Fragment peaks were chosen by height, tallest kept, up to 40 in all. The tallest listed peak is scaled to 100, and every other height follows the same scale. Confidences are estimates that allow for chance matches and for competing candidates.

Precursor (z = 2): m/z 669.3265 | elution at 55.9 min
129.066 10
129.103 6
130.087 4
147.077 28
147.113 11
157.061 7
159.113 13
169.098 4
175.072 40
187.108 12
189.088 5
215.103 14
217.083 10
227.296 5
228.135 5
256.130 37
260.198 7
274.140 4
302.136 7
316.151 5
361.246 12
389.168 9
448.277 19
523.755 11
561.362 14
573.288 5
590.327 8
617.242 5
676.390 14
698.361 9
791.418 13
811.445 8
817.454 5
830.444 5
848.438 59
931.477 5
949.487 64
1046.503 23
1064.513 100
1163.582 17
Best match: SSVDTGDDLSTLK (very high)
PTMs: none; Chemical formula: C54H92N14O25; Observed mass: 1336.638 Da; Order not fixed by the main ion series: none
Peak assignments: 1064.51 y10; 949.49 y9; 848.44 y8; 175.07 b2; 256.13 b3-H2O; 147.08 a2; 1046.50 y10-H2O; 448.28 y4; 1163.58 y11; 561.36 y5; 215.10 VD internal; 676.39 y6; 159.11 SV-CO internal; 791.42 y7; 187.11 SV internal; 361.25 y3; 147.11 y1; 523.76 y10-H2O++; 217.08 DT internal; 389.17 b4; 260.20 y2; 157.06 b2-H2O; 302.14 SVD internal; 129.10 y1-H2O; 931.48 y9-H2O; 573.29 y11-H2O++; 189.09 ST internal; 316.15 VDT internal; 130.09 y1-NH3; 169.10 SV-H2O internal; 274.14 b3

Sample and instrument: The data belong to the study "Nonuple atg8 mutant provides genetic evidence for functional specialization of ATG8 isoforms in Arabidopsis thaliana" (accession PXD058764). This sample is of Arabidopsis thaliana origin. Sample conditions: strain: Col-0; material: seedlings, 7-day-old; extract: streptavidin pull-down of biotinylated proteins, on-bead trypsin digest. Enzyme used for proteolysis: trypsin. Mass spectrometer: Orbitrap Exploris 480. Fragmentation method: HCD.